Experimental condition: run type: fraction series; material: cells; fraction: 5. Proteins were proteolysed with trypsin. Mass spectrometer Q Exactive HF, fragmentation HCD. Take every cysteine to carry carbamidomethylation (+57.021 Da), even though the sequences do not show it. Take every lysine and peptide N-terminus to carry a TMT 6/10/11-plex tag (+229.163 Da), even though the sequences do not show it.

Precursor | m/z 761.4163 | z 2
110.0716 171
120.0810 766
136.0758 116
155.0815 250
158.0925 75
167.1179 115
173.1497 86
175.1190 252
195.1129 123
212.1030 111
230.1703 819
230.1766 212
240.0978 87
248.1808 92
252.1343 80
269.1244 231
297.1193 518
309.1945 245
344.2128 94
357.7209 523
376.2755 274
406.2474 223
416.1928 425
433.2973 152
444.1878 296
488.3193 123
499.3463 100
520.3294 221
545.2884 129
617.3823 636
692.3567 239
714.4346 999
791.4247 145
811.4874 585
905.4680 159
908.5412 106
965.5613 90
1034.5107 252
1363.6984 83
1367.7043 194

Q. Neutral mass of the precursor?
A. 1520.818 Da, which is the difference m/z − 1.00728 multiplied by 2.

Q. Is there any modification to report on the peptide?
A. No.

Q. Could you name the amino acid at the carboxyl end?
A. R, arginine.

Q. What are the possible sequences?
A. NNSFVNEIISR - firm, 99%

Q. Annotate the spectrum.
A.
* 120.0810 = Imm-F
* 158.0925 = y(1)-NH3+
* 175.1190 = y(1)+
* 230.1703 = whole tag
* 344.2128 = b(1)+
* 488.3193 = y(4)+
* 545.2884 = b(3)+
* 692.3567 = b(4)+
* 791.4247 = b(5)+
* 905.4680 = b(6)+
* 1034.5107 = b(7)+

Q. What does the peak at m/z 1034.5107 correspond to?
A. m/z 1034.5107 is labelled b(7)+, which refers to the first 7 residues (NNSFVNE), charge 1+.

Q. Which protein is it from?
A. DNA mismatch repair protein Msh2 (MSH2, P43246), residues 919 to 929.